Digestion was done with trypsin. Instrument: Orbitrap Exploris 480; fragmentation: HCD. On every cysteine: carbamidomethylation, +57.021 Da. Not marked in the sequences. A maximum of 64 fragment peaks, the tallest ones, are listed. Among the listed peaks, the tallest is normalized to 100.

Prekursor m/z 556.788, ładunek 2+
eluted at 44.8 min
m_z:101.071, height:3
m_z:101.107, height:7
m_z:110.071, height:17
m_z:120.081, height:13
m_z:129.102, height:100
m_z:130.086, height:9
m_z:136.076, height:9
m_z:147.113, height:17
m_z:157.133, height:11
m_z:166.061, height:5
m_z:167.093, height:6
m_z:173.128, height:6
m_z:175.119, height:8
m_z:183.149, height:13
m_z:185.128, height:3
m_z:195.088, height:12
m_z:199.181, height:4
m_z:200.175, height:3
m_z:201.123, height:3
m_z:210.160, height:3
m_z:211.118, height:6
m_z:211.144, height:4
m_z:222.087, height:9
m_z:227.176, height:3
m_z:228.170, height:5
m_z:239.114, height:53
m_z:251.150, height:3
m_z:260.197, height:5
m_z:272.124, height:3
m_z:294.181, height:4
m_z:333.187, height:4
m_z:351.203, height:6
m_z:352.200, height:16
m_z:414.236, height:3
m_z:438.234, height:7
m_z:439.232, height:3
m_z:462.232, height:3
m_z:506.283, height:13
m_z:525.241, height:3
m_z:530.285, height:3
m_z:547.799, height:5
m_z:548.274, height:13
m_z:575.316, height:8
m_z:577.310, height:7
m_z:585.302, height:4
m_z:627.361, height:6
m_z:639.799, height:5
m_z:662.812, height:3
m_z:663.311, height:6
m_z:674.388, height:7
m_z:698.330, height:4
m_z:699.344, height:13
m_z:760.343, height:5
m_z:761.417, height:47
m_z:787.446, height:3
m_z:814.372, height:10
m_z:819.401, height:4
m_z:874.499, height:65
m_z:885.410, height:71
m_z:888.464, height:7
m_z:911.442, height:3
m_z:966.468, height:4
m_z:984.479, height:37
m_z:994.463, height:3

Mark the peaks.
147.113 y1 +K; 294.181 y2 +F; 351.203 y3 +G; 438.234 y4 +S; 585.302 y5 +F; 699.344 y6 +N; 814.372 y7 +D; 885.410 y8 +A; 984.479 y9 +V; 228.170 b2 +KV; 414.236 b4 +AD; 819.401 b8; 966.468 b9 +F; 129.102 y1-18; 130.086 y1-17; 210.160 b2-18; 211.144 b2-17; 101.107 a1; 200.175 a2; 548.274 p-17^2+; 120.081 Imm-F

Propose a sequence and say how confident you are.
KVADNFSGFK
Confidence in the match: high
Probably mixed in: THLSVLEASR/2 at m/z 556.81, with 175.119 y1; 239.114 b2; 333.187 y3; 352.200 b3; 439.232 b4; 462.232 y4; 575.316 y5; 761.417 y7; 874.499 y8